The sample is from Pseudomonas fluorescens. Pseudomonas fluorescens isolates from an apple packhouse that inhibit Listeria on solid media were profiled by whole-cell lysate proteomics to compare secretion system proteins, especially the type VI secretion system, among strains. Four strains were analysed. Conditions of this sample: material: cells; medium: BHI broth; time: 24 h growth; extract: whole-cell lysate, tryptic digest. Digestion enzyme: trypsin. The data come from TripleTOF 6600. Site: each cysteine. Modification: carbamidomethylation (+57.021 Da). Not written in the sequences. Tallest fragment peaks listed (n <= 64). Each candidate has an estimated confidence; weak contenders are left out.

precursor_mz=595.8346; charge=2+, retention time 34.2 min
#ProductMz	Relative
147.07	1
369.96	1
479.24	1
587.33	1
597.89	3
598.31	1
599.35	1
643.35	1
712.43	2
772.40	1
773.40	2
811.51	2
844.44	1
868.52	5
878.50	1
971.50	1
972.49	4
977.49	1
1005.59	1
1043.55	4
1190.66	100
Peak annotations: b(5) = 479.24; precursor-NH3²⁺ = 587.33; y(7) = 599.35; y(8) = 712.43; y(9) = 811.51; y(10) = 868.52; y(11) = 1005.59; precursor = 1190.66
Sequence: ANHGVIVAAGPGK, high, 90%
PTMs: none
Theoretical neutral mass: 1189.6568 Da
Mass error: -1.8 ppm
Matched intensity: 83%
Bond coverage: 5 of 12
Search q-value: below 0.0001
Order not shown by the fragments: A1-N2, V7-K13